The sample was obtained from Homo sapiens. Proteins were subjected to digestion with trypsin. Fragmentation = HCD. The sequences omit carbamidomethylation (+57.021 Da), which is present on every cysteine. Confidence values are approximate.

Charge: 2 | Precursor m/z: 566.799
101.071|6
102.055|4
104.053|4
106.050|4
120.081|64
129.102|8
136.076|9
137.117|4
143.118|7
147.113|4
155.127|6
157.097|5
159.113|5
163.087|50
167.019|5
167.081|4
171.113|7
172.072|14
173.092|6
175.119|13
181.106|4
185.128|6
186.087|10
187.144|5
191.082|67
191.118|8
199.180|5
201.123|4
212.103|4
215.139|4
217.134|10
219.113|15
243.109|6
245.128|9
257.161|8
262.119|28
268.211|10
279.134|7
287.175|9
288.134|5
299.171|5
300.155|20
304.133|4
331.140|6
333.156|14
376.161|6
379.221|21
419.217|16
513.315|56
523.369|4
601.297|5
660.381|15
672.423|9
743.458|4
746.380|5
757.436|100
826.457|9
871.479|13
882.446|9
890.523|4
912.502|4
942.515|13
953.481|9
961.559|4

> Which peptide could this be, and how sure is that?
[+43.0058]-FANPFPAAVR 99%

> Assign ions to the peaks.
175.119 y(1), 513.315 y(5), 257.161 y(5)^2, 660.381 y(6), 757.436 y(7), 379.221 y(7)^2, 871.479 y(8), 942.515 y(9), 191.082 b(1), 262.119 b(2), 376.161 b(3), 163.087 a(1), 143.118 internal AV-CO, 171.113 internal AV, 186.087 internal AN, 212.103 internal NP, 217.134 internal PF-CO, 245.128 internal PF, 120.081 F immonium